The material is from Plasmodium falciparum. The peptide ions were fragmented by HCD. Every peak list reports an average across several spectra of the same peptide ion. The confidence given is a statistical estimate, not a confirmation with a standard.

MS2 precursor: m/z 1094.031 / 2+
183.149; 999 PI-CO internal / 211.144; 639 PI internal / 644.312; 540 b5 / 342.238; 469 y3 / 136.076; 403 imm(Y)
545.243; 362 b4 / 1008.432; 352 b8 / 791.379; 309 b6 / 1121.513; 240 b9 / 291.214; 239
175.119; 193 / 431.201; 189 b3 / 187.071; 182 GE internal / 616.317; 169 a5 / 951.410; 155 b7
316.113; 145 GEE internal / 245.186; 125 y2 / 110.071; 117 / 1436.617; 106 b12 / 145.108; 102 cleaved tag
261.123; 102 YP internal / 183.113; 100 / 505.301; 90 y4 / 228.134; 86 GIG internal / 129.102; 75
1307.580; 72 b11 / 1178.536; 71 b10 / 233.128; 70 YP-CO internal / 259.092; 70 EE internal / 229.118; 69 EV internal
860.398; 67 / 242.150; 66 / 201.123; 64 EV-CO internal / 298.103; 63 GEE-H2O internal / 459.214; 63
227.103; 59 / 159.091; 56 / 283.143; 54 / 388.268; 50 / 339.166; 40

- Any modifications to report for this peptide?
  Yes (an iTRAQ 4-plex tag on the N-terminus and carbamidomethylation on C7).

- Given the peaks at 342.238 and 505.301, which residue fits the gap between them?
  The step is 163.063; tyrosine (Y) has residue mass 163.063 and matches it.

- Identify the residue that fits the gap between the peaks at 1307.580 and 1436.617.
  Here the gap is 129.037, a match for glutamate (E) with its residue mass of 129.043.

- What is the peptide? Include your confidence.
  [iTRAQ4plex]-NGDNVFC[Carbamidomethyl]GIGEEVFYPIL
Posterior probability: 99%

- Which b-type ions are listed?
  b3, b4, b5, b6, b7, b8, b9, b10, b11 and b12.

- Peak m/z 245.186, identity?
  m/z 245.186 is assigned as y2, that is, the last 2 residues (IL), charge 1+.

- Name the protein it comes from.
  Falcipain-1 (FP1, P25805), residues 552 to 569.